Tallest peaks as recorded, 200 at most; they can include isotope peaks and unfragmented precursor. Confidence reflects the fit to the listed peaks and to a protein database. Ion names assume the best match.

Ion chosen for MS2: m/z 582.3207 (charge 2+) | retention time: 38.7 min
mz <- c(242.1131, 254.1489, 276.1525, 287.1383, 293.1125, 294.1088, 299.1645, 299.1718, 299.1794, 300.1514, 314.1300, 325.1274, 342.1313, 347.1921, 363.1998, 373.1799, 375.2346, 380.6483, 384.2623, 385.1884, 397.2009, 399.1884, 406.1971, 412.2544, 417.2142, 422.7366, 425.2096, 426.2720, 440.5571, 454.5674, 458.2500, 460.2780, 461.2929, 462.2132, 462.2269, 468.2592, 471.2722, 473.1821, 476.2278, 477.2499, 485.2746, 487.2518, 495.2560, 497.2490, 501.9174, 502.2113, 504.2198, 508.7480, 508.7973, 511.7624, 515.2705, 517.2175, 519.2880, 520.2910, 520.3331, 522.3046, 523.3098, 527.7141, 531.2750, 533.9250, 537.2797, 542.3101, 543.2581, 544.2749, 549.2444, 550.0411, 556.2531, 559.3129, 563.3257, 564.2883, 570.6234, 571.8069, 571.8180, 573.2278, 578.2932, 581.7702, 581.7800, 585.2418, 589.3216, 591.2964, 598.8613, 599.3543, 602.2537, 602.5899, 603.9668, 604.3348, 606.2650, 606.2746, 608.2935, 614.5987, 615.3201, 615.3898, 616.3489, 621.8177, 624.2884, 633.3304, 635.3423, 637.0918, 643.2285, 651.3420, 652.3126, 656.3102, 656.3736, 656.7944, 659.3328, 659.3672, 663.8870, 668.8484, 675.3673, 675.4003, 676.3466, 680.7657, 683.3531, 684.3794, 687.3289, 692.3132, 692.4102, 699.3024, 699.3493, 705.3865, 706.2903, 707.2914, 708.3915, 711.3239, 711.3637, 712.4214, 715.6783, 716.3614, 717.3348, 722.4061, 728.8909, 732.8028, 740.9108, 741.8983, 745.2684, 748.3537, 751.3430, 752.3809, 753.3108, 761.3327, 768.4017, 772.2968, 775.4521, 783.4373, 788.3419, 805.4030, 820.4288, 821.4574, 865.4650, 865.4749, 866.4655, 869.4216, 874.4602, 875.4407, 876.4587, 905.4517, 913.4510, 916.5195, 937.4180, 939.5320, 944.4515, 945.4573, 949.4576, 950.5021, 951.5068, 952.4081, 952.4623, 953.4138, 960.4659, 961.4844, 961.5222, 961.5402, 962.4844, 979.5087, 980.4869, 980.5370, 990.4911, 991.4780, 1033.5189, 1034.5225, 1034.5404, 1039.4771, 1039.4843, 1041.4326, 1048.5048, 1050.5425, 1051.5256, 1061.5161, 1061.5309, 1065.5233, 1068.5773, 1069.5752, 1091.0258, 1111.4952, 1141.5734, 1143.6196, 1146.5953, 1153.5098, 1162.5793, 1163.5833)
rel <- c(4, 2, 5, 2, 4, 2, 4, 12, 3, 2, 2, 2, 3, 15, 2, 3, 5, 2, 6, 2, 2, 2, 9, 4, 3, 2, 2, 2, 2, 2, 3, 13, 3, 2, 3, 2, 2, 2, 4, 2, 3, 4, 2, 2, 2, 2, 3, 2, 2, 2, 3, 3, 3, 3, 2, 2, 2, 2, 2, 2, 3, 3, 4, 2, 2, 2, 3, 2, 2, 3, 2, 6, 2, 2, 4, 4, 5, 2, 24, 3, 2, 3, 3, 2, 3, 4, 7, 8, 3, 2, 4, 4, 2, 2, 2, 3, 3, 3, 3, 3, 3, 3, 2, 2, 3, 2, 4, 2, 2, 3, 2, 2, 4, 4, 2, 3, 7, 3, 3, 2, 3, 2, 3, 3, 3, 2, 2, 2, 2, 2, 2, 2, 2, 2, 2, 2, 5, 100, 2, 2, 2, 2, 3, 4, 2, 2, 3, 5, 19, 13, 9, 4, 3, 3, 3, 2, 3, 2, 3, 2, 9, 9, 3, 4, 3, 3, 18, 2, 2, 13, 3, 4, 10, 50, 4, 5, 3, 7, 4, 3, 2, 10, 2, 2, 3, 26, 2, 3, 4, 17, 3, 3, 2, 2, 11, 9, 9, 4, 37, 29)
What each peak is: y2 +EK at 276.15 | y3 +A at 347.19 | y4 +L at 460.28 | y5 +E at 589.32 | y6 +Y at 752.38 | y7 +I at 865.47 | y8 +N at 979.51 | y9 +A at 1050.54 | b3 +LAN at 299.17 | b4 +I at 412.25 | y9-NH3 at 1033.52 | b6-NH3 at 687.33 | a4 at 384.26 | int. YE at 293.11 | int. IYE at 406.20 | y7 13C at 866.47 | y9-NH3 13C at 1034.52
Likeliest peptide: LANIYELAEK
Posterior probability: 0.99
Close rivals: none found
Modifications: none
Chemical formula: C53H86N12O17
Monoisotopic mass: 1162.6234 Da
Explained intensity: 31%
Backbone bonds with an ion: 8 of 9
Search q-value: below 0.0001
From protein: ATP-dependent 6-phosphofructokinase (pfkA, A0A3M7L7P1)
Protein positions: 232-241
Species: Chryseobacterium nematophagum
Stretches of unproven order: E9-K10

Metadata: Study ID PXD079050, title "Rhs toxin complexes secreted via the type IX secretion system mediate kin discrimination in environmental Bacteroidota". The sample was sourced from Chryseobacterium nematophagum. Sample details: material: culture supernatant (secreted proteins); time: overnight culture; extract: TCA precipitation. The proteins underwent trypsin digestion. The peptides were measured on timsTOF HT.